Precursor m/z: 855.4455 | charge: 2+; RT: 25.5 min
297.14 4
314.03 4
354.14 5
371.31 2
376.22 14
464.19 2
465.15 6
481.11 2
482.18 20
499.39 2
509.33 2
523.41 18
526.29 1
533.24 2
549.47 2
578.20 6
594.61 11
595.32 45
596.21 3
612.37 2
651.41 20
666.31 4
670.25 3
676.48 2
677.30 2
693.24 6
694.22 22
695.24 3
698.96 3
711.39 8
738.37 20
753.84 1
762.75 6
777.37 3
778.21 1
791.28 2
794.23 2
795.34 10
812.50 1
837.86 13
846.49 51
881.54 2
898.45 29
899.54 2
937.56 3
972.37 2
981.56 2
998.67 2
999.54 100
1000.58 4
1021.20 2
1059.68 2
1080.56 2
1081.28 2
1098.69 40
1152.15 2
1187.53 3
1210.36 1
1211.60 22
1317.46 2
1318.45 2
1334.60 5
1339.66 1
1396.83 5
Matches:
#1 QGQGQLVTC(+57.02)SGAFK(+229.16) (very high)
Modifications: carbamidomethylation on C9 and a TMT 6/10/11-plex tag on K14
Elemental formula: C70[13C]4H121N20[15N]O23S
Backbone bonds with an ion: 11 of 13
Fragment matches: {"297.14": "b3-17", "314.03": "b3", "354.14": "b4-17", "371.31": "b4", "376.22": "y1", "482.18": "b5-17", "499.39": "b5", "523.41": "y2", "594.61": "y3", "595.32": "b6-17", "596.21": "b6-17 iso1", "612.37": "b6", "651.41": "y4", "693.24": "b7-18", "694.22": "b7-17", "695.24": "b7-17 iso1", "698.96": "y11(2+)", "711.39": "b7", "738.37": "y5", "795.34": "b8-17", "812.50": "b8", "846.49": "p-18(2+)", "898.45": "y6", "899.54": "y6 iso1", "999.54": "y7", "1000.58": "y7 iso1", "1059.68": "b10", "1098.69": "y8", "1187.53": "b12", "1211.60": "y9", "1334.60": "b13", "1396.83": "y11"}

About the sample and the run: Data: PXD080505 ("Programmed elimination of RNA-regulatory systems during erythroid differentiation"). The study covers Homo sapiens and Mus musculus. Recorded for this sample: material: sorted blood reticulocytes; method: TMT multiplexed, SPS-MS3 with FAIMS; fraction: BPRP fraction 01. The proteins underwent trypsin digestion. The peptide ions were fragmented by CID. Fragment tolerance: 0.5 m/z.